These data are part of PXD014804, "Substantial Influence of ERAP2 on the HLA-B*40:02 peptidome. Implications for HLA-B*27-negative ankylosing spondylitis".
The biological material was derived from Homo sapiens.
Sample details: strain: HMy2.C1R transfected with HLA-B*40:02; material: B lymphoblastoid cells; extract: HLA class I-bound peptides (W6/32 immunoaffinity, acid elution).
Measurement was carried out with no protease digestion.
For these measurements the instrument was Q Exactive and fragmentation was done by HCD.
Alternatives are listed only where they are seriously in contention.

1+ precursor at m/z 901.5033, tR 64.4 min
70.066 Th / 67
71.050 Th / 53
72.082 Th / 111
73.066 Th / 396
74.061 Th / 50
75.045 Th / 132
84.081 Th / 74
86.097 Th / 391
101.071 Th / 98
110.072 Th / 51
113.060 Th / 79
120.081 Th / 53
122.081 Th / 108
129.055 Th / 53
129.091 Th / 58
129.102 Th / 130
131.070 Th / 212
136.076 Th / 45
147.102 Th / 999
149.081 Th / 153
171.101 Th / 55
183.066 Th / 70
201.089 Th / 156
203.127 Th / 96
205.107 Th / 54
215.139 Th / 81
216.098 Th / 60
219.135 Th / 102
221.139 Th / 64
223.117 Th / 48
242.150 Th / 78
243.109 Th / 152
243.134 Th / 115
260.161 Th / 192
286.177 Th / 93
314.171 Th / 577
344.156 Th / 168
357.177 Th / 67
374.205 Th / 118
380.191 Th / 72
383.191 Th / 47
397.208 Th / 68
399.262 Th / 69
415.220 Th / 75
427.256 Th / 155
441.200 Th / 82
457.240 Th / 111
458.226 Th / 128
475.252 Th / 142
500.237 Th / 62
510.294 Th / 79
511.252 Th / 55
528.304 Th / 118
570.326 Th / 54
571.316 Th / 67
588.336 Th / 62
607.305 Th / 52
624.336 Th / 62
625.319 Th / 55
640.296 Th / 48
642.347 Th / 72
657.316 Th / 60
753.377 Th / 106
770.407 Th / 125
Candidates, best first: {"AEIITNQI": "almost certain"}
Chemical formula: C39H68N10O14; Theoretical neutral mass: 900.4916 Da; Share of listed intensity explained: 42%; Bonds covered: 6 of 7; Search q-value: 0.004; Protein match: Glucocorticoid receptor (NR3C1, P04150); Position in protein: 754-761; Measured neutral mass: 900.496 Da
Ions assigned: 260.161 is y2, 374.205 is y3, 475.252 is y4, 588.336 is y5, 201.089 is b2, 314.171 is b3, 427.256 is b4, 528.304 is b5, 642.347 is b6, 770.407 is b7, 242.150 is y2-18, 457.240 is y4-18, 458.226 is y4-17, 570.326 is y5-18, 510.294 is b5-18, 624.336 is b6-18, 625.319 is b6-17, 753.377 is b7-17, 286.177 is a3, 399.262 is a4, 344.156 is internal TNQ, 74.061 is immonium T, 86.097 is immonium L/I, 101.071 is immonium Q